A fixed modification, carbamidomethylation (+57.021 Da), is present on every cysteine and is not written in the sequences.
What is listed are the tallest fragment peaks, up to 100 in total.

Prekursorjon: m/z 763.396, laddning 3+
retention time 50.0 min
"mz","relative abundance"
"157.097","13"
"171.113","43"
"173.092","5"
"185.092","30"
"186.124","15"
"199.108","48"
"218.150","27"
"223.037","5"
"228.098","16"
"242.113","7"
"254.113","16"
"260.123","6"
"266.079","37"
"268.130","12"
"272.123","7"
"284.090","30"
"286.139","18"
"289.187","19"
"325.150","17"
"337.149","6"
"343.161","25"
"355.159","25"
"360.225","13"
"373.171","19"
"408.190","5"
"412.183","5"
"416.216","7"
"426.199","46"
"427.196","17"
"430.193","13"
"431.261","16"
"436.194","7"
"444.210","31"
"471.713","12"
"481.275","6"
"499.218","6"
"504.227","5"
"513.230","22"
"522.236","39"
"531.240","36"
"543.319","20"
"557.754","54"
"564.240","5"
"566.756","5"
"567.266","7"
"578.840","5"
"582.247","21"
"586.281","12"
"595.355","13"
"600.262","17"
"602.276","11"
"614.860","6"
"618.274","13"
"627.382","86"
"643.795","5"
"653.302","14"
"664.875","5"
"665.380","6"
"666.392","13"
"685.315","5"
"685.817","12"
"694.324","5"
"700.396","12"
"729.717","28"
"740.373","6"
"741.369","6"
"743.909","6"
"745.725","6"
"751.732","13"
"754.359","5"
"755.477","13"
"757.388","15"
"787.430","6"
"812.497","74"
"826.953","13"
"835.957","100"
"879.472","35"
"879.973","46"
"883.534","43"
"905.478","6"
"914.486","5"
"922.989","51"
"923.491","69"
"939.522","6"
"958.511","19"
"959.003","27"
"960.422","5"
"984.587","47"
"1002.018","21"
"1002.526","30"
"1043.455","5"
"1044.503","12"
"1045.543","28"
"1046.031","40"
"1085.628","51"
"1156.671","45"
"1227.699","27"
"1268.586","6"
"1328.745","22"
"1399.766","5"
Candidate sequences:
1) TPSSASSPSSATAATTAGKPVAAAAK (almost certain, 98%)
Chemical formula: C95H162N28O37
Calculated mass: 2287.1656 Da
Explained intensity: 74%
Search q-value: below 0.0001
From protein: Cilia- and flagella-associated protein 36 (NEMVEDRAFT_v1g212454, A7SHQ3)
Matched peaks: y_19++ = 835.957, y_7 = 627.382, y_9 = 812.497, y_21++ M+1 = 923.491, y_21++ = 922.989, y_12 = 1085.628, b_2 = 199.108, y_11 = 984.587, y_20++ M+1 = 879.973, b_5-H2O = 426.199, y_13 = 1156.671, y_10 = 883.534, a_2 = 171.113, b_6 = 531.240, y_20++ = 879.472, b_5 = 444.210, y_23++ M+1 = 1002.526, internal PS = 185.092, y_24++ = 1045.543, y_25+++ = 729.717, y_2 = 218.150, y_14 = 1227.699, internal PSSA = 343.161, b_4-H2O = 355.159, b_6-H2O = 513.230, y_15 = 1328.745, y_23++ = 1002.018, y_12++ = 543.319, y_22++ = 958.511, b_4 = 373.171, y_3 = 289.187, b_3 = 286.139, b_7-H2O = 600.262, internal PSS-H2O = 254.113, y_5 = 431.261, precursor-H2O+++ = 757.388, internal GK = 186.124, b_7 = 618.274, y_8 = 755.477, y_19-H2O++ = 826.953, y_4 = 360.225, internal PSSAS = 430.193, internal PS-CO = 157.097, b_3-H2O = 268.130, y_16++ = 700.396, a_5 = 416.216, internal SAT-H2O = 242.113, internal PSS = 272.123, internal SAT = 260.123, y_15++ M+1 = 665.380, y_18++ = 787.430, y_17++ = 743.909, internal PVAAAA = 481.275, b_11 = 960.422, y_21-NH3++ = 914.486, y_13++ = 578.840, b_12-H2O = 1043.455, y_15++ = 664.875, internal AT = 173.092

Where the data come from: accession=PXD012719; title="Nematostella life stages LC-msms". organism=Nematostella vectensis. Protein cleavage by trypsin. Spectra were acquired by HCD fragmentation; the instrument was Q Exactive.